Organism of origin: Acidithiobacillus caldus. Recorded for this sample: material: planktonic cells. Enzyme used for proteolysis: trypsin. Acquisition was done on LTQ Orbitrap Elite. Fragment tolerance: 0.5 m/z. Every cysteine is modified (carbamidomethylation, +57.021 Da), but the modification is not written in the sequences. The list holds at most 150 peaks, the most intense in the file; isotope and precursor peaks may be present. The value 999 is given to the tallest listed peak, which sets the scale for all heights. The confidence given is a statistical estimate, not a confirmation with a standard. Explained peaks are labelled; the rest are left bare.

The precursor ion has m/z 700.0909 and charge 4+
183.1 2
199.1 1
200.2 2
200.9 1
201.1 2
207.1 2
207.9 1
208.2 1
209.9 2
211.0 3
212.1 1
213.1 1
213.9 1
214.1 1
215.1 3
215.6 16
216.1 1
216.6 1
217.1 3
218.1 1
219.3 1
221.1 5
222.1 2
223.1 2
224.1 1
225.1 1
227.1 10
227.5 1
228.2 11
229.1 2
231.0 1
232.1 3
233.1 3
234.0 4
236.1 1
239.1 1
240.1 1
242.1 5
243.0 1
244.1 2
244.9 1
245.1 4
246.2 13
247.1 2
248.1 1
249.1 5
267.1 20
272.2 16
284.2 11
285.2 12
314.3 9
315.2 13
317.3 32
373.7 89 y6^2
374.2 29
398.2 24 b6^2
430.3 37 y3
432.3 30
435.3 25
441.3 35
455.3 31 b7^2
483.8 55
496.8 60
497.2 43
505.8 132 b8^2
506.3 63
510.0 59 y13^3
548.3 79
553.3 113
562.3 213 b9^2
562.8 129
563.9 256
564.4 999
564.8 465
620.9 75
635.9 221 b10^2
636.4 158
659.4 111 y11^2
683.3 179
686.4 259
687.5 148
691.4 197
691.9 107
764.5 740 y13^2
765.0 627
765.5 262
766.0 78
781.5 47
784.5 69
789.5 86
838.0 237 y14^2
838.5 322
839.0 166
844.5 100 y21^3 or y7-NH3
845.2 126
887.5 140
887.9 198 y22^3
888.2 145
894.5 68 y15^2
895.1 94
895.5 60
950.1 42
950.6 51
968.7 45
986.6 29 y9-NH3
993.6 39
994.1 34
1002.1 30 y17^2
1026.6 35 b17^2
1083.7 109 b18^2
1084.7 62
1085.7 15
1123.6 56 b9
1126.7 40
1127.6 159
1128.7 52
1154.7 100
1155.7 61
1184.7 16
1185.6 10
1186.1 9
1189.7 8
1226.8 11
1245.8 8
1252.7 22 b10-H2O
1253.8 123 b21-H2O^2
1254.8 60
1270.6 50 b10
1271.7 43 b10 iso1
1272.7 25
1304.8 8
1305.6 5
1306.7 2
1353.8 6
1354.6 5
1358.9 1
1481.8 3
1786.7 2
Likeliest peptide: HENREENTLFPIWQAADNSDRVR, 0.99
Chemical formula: C119H181N39O40
Calculated mass: 2796.3328 Da
Explained intensity: 29%
Bonds covered: 10 of 22
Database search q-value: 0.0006
Neutral mass: 2796.334 Da